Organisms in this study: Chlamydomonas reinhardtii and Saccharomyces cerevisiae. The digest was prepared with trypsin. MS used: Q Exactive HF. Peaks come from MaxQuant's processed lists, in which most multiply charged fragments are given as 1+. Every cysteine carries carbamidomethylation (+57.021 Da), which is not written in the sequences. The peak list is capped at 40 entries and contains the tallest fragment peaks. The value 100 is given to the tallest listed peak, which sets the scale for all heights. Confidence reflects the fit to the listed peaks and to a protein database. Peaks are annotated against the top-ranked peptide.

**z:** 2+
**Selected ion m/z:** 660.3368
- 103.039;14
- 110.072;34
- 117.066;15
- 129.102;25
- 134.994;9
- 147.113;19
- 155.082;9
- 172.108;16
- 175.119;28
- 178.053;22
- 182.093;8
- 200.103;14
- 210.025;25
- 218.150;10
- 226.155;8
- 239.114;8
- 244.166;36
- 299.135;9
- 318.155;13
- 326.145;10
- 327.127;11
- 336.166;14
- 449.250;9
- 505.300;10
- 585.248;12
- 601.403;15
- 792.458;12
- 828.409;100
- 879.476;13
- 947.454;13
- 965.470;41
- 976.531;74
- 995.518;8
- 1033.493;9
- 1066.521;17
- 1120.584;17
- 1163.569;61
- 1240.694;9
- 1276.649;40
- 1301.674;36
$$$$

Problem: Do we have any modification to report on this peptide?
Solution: No modifications to list.

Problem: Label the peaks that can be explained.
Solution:
m/z 147.113: y_1 +K
m/z 218.150: y_2 +A
m/z 505.300: y_5 +SSL
m/z 879.476: y_9
m/z 976.531: y_10 +P
m/z 1120.584: y_12 +GS
m/z 200.103: b_2 +QA
m/z 129.102: y_1-H2O
m/z 182.093: b_2-H2O
m/z 239.114: b_3-H2O
m/z 326.145: b_4-H2O
m/z 327.127: b_4-NH3
m/z 172.108: a_2

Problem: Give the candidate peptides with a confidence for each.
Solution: {"QAGSPSSTVSSLAK": "90%"}